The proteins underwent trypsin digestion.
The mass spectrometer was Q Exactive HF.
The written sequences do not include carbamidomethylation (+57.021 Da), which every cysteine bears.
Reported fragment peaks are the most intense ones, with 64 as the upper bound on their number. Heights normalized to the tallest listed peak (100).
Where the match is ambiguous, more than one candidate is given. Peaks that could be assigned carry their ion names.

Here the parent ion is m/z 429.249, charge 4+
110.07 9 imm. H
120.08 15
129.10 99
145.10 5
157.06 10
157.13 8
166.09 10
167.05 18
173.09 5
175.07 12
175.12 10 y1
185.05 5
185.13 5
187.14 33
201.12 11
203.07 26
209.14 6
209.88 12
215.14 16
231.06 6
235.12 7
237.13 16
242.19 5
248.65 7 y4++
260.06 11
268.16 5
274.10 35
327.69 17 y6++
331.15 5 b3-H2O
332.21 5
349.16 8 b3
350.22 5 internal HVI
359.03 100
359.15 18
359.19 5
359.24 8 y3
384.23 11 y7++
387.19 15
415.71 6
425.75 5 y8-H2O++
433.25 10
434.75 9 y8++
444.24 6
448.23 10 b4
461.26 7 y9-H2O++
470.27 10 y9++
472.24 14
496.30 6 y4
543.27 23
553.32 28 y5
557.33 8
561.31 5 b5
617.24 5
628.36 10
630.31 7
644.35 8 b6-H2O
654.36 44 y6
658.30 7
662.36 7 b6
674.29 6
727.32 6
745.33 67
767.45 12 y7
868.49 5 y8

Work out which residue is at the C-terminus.
Arginine (R).

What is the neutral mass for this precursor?
Applying (m/z − 1.00728) × 4 yields 1712.967 Da.

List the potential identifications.
NPHVITIATLTGHAIR [confident]

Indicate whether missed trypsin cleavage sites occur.
None present.

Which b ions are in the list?
b3, b4, b5 and b6.

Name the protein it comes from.
Aminopeptidase W07G4.4 (LOC116302420, A0A6P8IMG4, Actinia tenebrosa), residues 368 to 383.